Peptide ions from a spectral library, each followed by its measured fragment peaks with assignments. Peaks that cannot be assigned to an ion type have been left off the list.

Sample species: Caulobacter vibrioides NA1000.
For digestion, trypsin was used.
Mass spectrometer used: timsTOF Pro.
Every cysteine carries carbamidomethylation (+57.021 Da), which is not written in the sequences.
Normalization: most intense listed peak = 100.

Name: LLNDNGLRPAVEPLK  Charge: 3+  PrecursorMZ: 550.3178
260.196 | 5 = y2
357.249 | 42 = y3
397.209 | 4 = int. PAVE
468.284 | 7 = y4-H2O
486.293 | 4 = y4
753.450 | 11 = y7
1079.661 | 9 = y10
1176.675 | 5 = y11-NH3
1193.702 | 20 = y11
1308.729 | 19 = y12
1405.749 | 14 = y13-NH3
1422.772 | 100 = y13
1518.831 | 9 = y14-NH3
1535.855 | 39 = y14
Match probability: 99%